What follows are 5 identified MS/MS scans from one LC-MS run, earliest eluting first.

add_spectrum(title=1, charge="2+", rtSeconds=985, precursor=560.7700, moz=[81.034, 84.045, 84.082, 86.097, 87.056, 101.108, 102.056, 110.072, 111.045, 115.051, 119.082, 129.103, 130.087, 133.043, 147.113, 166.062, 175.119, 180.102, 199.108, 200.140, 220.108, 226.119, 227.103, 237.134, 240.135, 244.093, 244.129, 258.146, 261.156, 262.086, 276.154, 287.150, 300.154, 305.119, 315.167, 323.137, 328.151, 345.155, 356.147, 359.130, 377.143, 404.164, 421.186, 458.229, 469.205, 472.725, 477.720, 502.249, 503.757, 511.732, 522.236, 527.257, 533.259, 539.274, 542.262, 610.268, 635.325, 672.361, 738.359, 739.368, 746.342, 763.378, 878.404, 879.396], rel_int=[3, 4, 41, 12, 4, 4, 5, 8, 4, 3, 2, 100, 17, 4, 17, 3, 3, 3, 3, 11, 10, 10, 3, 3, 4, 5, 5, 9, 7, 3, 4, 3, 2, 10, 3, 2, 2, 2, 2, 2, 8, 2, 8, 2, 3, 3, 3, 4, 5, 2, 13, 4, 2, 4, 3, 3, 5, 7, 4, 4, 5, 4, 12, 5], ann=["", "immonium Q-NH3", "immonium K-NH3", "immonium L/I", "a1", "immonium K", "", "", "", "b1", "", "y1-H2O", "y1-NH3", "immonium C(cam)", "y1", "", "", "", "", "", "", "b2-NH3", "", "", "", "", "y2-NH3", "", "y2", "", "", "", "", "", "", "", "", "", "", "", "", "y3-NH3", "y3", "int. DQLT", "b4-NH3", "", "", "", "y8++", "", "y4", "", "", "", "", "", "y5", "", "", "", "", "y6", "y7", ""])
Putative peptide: [+43.0058]-AKDQLTC[+57.0215]NK
P(correct): 0.90

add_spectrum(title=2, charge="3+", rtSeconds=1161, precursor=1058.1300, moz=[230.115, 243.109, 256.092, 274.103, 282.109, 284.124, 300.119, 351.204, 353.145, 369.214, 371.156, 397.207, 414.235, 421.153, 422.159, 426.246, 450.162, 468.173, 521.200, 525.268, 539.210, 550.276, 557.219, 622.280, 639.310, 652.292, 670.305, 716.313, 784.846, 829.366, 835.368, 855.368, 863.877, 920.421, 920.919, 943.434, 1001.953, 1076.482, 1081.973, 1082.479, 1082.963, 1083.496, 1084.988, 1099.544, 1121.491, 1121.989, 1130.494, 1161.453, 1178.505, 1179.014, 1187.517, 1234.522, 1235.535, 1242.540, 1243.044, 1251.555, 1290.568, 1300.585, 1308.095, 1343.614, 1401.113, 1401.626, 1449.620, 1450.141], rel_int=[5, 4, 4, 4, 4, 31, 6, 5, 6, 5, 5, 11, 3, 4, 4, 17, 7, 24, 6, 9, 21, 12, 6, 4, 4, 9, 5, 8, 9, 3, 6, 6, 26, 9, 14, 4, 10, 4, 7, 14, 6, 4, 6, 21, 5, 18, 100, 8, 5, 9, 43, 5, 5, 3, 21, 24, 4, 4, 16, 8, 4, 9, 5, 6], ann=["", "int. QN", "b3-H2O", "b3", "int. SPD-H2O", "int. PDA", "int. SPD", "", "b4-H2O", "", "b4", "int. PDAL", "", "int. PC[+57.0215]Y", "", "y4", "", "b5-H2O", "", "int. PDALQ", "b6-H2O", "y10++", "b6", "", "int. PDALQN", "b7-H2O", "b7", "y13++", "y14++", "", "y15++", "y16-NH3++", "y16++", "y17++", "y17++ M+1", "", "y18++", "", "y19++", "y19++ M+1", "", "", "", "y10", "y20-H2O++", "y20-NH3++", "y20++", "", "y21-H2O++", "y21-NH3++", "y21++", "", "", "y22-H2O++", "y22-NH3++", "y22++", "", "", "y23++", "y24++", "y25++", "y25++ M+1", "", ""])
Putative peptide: EGSPDALQNPC[+57.0215]YIGTHGC[+57.0215]DTNAAC[+57.0215]RPGPR as its M+1 isotope
P(correct): 0.90

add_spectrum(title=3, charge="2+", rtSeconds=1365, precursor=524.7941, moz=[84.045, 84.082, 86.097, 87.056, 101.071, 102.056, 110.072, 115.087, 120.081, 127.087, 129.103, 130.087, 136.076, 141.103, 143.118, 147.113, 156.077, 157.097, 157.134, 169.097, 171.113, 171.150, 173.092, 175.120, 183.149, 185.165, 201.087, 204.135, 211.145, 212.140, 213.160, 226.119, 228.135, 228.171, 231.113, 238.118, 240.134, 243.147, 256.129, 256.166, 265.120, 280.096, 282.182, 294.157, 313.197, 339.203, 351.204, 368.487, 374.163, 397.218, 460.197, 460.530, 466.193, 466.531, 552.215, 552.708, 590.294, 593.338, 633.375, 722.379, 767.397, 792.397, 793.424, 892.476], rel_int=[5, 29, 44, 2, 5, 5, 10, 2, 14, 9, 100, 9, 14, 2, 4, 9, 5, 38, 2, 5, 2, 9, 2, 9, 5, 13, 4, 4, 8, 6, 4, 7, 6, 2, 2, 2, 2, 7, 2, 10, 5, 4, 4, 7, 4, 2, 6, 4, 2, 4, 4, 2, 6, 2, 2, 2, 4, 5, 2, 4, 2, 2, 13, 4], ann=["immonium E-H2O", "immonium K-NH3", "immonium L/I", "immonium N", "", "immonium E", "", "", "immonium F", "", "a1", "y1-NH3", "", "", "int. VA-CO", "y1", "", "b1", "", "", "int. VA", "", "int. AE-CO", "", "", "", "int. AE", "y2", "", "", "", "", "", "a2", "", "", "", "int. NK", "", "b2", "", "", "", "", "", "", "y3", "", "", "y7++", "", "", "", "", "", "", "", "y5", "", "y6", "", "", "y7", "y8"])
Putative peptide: [+43.0058]-LVAENKFGK
P(correct): 0.99

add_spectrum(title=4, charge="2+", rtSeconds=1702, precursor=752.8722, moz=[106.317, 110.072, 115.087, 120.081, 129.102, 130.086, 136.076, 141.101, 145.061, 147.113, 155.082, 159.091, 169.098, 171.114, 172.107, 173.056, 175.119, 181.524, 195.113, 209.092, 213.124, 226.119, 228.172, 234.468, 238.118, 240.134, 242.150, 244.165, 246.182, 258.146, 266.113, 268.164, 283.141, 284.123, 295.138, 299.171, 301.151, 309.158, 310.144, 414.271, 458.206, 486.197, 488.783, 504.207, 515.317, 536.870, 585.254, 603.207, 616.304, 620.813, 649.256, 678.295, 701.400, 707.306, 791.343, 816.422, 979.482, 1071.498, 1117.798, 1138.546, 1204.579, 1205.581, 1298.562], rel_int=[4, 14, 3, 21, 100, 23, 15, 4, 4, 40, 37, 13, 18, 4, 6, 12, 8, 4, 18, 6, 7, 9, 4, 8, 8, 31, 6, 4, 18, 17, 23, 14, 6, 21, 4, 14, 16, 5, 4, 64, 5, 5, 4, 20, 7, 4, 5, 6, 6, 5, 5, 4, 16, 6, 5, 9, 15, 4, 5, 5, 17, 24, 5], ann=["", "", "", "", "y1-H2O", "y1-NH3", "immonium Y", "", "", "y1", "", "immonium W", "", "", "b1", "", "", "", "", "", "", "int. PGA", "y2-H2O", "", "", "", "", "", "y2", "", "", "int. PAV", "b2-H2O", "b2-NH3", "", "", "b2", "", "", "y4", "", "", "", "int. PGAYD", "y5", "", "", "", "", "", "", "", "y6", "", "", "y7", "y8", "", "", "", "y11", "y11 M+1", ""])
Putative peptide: [+43.0058]-KEPGAYDWTPAVK
P(correct): 0.99

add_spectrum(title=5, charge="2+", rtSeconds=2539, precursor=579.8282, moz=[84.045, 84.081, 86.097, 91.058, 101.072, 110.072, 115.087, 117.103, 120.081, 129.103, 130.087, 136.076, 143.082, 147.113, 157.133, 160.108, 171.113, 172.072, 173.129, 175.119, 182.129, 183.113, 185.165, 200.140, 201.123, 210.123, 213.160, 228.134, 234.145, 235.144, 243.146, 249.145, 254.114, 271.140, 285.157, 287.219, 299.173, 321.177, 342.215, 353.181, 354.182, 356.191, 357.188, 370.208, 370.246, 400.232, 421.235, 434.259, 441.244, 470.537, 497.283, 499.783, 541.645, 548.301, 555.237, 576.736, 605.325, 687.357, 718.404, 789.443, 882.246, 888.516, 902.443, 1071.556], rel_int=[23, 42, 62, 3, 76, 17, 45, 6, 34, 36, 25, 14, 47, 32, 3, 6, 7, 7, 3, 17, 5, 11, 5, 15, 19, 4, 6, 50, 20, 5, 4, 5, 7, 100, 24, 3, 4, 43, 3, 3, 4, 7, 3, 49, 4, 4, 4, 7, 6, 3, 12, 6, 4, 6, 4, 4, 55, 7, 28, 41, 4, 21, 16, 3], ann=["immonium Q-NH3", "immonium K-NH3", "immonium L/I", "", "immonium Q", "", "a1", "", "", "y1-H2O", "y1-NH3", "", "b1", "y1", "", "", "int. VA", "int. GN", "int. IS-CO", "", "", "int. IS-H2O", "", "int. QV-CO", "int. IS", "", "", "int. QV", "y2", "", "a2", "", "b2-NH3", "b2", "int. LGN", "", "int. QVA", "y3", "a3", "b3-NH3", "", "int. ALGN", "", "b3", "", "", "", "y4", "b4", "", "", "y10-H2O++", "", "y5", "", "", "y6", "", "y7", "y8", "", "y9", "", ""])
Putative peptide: [+43.0058]-VQVALGNISSK
P(correct): 0.99

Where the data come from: Sample origin: Homo sapiens. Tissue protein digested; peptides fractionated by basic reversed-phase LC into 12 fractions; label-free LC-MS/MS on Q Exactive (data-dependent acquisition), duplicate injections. Conditions of this sample: material: lung tissue; clinical group: adjacent non-tumor lung; method: label-free LC-MS/MS, Q Exactive, basic reversed-phase fractionation; fraction: bRPLC fraction 10. Digestion: trypsin. Fragmentation used: HCD.